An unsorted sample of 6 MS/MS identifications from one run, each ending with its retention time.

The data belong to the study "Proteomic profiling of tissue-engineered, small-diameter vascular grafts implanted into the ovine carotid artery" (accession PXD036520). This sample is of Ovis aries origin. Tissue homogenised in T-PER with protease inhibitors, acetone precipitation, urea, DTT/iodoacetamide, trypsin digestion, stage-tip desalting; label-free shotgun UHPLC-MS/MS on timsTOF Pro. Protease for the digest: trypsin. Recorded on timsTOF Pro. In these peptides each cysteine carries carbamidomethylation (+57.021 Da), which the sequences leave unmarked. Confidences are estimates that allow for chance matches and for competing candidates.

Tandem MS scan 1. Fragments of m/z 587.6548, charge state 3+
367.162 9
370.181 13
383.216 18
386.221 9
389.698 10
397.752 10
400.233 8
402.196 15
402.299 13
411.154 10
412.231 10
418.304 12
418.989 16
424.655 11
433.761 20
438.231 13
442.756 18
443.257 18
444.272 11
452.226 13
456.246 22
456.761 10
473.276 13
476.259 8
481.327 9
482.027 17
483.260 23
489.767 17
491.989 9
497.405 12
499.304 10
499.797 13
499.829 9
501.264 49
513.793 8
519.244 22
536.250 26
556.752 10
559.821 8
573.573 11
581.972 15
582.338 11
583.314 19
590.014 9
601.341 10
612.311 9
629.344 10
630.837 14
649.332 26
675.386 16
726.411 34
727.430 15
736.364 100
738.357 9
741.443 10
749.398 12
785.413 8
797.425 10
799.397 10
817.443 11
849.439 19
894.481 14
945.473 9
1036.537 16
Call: KGTDVPKWISIMTER [good, 90%]
Annotation:
367.162 9 ?
370.181 13 ?
383.216 18 ?
386.221 9 ?
389.698 10 ?
397.752 10 ?
400.233 8 ?
402.196 15 b4
402.299 13 ?
411.154 10 ?
412.231 10 int PKW
418.304 12 ?
418.989 16 ?
424.655 11 ?
433.761 20 ?
438.231 13 ?
442.756 18 ?
443.257 18 ?
444.272 11 ?
452.226 13 ?
456.246 22 ?
456.761 10 ?
473.276 13 ?
476.259 8 ?
481.327 9 ?
482.027 17 ?
483.260 23 b5-18
489.767 17 ?
491.989 9 ?
497.405 12 ?
499.304 10 ?
499.797 13 ?
499.829 9 ?
501.264 49 b5
513.793 8 ?
519.244 22 ?
536.250 26 y4
556.752 10 ?
559.821 8 ?
573.573 11 ?
581.972 15 p-17^3
582.338 11 ?
583.314 19 ?
590.014 9 ?
601.341 10 ?
612.311 9 ?
629.344 10 ?
630.837 14 y10^2
649.332 26 y5
675.386 16 ?
726.411 34 b7
727.430 15 ?
736.364 100 y6
738.357 9 ?
741.443 10 ?
749.398 12 ?
785.413 8 ?
797.425 10 ?
799.397 10 ?
817.443 11 ?
849.439 19 y7
894.481 14 b8-18
945.473 9 ?
1036.537 16 ?
Recorded at 33.2 min

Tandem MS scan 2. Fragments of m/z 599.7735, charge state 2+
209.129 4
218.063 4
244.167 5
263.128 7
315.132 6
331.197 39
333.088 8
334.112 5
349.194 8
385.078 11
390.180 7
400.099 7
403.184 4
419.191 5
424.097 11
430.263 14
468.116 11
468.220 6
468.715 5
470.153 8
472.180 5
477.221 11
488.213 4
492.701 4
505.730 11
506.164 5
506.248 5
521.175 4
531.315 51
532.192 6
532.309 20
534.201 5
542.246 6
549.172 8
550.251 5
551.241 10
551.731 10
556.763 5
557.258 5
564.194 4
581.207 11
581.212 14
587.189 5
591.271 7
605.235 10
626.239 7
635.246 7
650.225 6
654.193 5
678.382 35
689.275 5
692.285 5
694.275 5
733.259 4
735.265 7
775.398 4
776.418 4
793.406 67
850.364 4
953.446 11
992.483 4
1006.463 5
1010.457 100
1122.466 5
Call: STGCDFTVSPK [firm, 99%]
Annotation:
209.129 4 ?
218.063 4 ?
244.167 5 y2
263.128 7 ?
315.132 6 ?
331.197 39 y3
333.088 8 int GCD
334.112 5 ?
349.194 8 ?
385.078 11 ?
390.180 7 ?
400.099 7 ?
403.184 4 ?
419.191 5 ?
424.097 11 ?
430.263 14 y4
468.116 11 ?
468.220 6 y8-18^2
468.715 5 y8-17^2
470.153 8 ?
472.180 5 ?
477.221 11 y8^2
488.213 4 ?
492.701 4 ?
505.730 11 y9^2
506.164 5 ?
506.248 5 ?
521.175 4 b5
531.315 51 y5
532.192 6 ?
532.309 20 ?
534.201 5 ?
542.246 6 ?
549.172 8 ?
550.251 5 ?
551.241 10 ?
551.731 10 ?
556.763 5 ?
557.258 5 ?
564.194 4 ?
581.207 11 ?
581.212 14 ?
587.189 5 ?
591.271 7 p-17^2
605.235 10 ?
626.239 7 ?
635.246 7 ?
650.225 6 b6-18
654.193 5 ?
678.382 35 y6
689.275 5 ?
692.285 5 ?
694.275 5 ?
733.259 4 ?
735.265 7 ?
775.398 4 y7-18
776.418 4 ?
793.406 67 y7
850.364 4 ?
953.446 11 y8
992.483 4 ?
1006.463 5 ?
1010.457 100 y9
1122.466 5 ?
Recorded at 14.2 min

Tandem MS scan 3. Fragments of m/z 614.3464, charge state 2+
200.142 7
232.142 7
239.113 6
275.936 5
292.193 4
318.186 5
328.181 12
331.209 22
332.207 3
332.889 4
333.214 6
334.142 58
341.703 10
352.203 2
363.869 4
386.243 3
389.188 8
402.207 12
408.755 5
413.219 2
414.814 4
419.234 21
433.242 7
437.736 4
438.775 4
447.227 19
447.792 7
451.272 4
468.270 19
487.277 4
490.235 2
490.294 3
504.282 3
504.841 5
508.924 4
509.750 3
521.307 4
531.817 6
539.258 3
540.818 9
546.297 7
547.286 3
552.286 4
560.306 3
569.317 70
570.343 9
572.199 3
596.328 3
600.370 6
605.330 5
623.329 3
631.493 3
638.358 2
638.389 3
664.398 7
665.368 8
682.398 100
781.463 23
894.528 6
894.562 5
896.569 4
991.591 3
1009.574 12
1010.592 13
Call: FADLVLTHVGR [firm, 99%]
Annotation:
200.142 7 ?
232.142 7 y2
239.113 6 ?
275.936 5 ?
292.193 4 ?
318.186 5 ?
328.181 12 ?
331.209 22 y3
332.207 3 ?
332.889 4 ?
333.214 6 ?
334.142 58 b3
341.703 10 y6^2
352.203 2 ?
363.869 4 ?
386.243 3 ?
389.188 8 ?
402.207 12 ?
408.755 5 ?
413.219 2 ?
414.814 4 ?
419.234 21 a4
433.242 7 ?
437.736 4 ?
438.775 4 y8-18^2
447.227 19 b4
447.792 7 ?
451.272 4 int VLTH
468.270 19 y4
487.277 4 ?
490.235 2 ?
490.294 3 ?
504.282 3 ?
504.841 5 ?
508.924 4 ?
509.750 3 ?
521.307 4 ?
531.817 6 y10-18^2
539.258 3 ?
540.818 9 y10^2
546.297 7 b5
547.286 3 ?
552.286 4 y5-17
560.306 3 ?
569.317 70 y5
570.343 9 ?
572.199 3 ?
596.328 3 ?
600.370 6 ?
605.330 5 p-18^2
623.329 3 ?
631.493 3 ?
638.358 2 ?
638.389 3 ?
664.398 7 y6-18
665.368 8 y6-17
682.398 100 y6
781.463 23 y7
894.528 6 ?
894.562 5 y8
896.569 4 ?
991.591 3 y9-18
1009.574 12 y9
1010.592 13 ?
Recorded at 28.1 min

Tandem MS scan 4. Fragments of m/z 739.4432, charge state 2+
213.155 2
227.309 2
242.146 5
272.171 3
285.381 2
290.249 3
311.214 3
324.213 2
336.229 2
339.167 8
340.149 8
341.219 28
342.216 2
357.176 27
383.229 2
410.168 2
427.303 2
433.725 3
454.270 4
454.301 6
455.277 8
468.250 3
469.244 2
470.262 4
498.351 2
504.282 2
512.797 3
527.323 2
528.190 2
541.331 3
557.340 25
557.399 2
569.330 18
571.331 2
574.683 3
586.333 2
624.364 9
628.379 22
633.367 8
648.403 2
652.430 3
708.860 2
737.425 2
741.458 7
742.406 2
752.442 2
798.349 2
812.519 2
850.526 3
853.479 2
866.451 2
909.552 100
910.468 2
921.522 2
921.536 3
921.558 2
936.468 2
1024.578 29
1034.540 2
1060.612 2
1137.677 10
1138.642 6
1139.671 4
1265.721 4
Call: VLQLDPALAPVVSR [firm, 99%]
Annotation:
213.155 2 ?
227.309 2 ?
242.146 5 ?
272.171 3 ?
285.381 2 ?
290.249 3 ?
311.214 3 ?
324.213 2 ?
336.229 2 ?
339.167 8 ?
340.149 8 ?
341.219 28 b3
342.216 2 ?
357.176 27 int QLD
383.229 2 int PVVS
410.168 2 ?
427.303 2 ?
433.725 3 ?
454.270 4 ?
454.301 6 b4
455.277 8 y9^2
468.250 3 ?
469.244 2 ?
470.262 4 int LQLD
498.351 2 ?
504.282 2 y10-17^2
512.797 3 y10^2
527.323 2 ?
528.190 2 ?
541.331 3 a5
557.340 25 y5
557.399 2 ?
569.330 18 b5
571.331 2 ?
574.683 3 ?
586.333 2 ?
624.364 9 y12-18^2
628.379 22 y6
633.367 8 y12^2
648.403 2 ?
652.430 3 ?
708.860 2 ?
737.425 2 b7
741.458 7 y7
742.406 2 ?
752.442 2 ?
798.349 2 ?
812.519 2 ?
850.526 3 ?
853.479 2 ?
866.451 2 ?
909.552 100 y9
910.468 2 ?
921.522 2 ?
921.536 3 b9
921.558 2 ?
936.468 2 ?
1024.578 29 y10
1034.540 2 ?
1060.612 2 ?
1137.677 10 y11
1138.642 6 ?
1139.671 4 ?
1265.721 4 y12
Recorded at 40.2 min

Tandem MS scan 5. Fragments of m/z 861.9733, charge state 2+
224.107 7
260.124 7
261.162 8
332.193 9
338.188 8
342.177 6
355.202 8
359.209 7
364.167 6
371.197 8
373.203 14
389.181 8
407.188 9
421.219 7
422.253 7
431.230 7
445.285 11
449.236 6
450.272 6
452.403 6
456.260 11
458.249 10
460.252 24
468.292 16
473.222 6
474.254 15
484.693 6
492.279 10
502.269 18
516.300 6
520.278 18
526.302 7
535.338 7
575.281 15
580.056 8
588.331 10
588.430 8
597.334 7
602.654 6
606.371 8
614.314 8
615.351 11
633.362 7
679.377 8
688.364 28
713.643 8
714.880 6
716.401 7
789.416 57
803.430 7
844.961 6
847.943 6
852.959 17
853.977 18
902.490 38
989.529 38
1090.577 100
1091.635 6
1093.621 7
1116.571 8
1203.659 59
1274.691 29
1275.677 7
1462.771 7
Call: LFSTALTSLTLDTSPR [good, 90%]
Annotation:
224.107 7 ?
260.124 7 int STA
261.162 8 b2
332.193 9 ?
338.188 8 ?
342.177 6 y3-17
355.202 8 ?
359.209 7 y3
364.167 6 ?
371.197 8 ?
373.203 14 ?
389.181 8 ?
407.188 9 ?
421.219 7 ?
422.253 7 ?
431.230 7 b4-18
445.285 11 ?
449.236 6 b4
450.272 6 ?
452.403 6 ?
456.260 11 ?
458.249 10 ?
460.252 24 y4
468.292 16 ?
473.222 6 ?
474.254 15 ?
484.693 6 ?
492.279 10 ?
502.269 18 b5-18
516.300 6 ?
520.278 18 b5
526.302 7 ?
535.338 7 ?
575.281 15 y5
580.056 8 ?
588.331 10 ?
588.430 8 ?
597.334 7 ?
602.654 6 ?
606.371 8 ?
614.314 8 ?
615.351 11 b6-18
633.362 7 b6
679.377 8 y13-18^2
688.364 28 y6
713.643 8 ?
714.880 6 ?
716.401 7 b7-18
789.416 57 y7
803.430 7 b8-18
844.961 6 ?
847.943 6 ?
852.959 17 p-18^2
853.977 18 ?
902.490 38 y8
989.529 38 y9
1090.577 100 y10
1091.635 6 ?
1093.621 7 ?
1116.571 8 ?
1203.659 59 y11
1274.691 29 y12
1275.677 7 ?
1462.771 7 y14
Recorded at 43.5 min

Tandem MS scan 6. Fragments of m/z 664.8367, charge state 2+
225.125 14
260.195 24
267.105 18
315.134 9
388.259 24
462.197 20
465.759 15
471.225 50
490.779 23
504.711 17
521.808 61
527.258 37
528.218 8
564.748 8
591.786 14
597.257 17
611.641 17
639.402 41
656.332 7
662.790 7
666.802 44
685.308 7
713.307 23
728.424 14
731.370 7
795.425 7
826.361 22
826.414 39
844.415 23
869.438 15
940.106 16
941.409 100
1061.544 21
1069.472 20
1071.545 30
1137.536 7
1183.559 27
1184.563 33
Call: (-17.03)-QRMENALDQLK [firm, 99%]
Annotation:
225.125 14 ?
260.195 24 y2
267.105 18 ?
315.134 9 ?
388.259 24 y3
462.197 20 b8-18^2
465.759 15 ?
471.225 50 ?
490.779 23 ?
504.711 17 ?
521.808 61 ?
527.258 37 ?
528.218 8 b4
564.748 8 ?
591.786 14 b10^2
597.257 17 ?
611.641 17 ?
639.402 41 ?
656.332 7 p-17^2
662.790 7 ?
666.802 44 ?
685.308 7 a6
713.307 23 b6
728.424 14 ?
731.370 7 ?
795.425 7 ?
826.361 22 ?
826.414 39 ?
844.415 23 ?
869.438 15 ?
940.106 16 ?
941.409 100 b8
1061.544 21 y9
1069.472 20 b9
1071.545 30 ?
1137.536 7 ?
1183.559 27 ?
1184.563 33 ?
Recorded at 25.5 min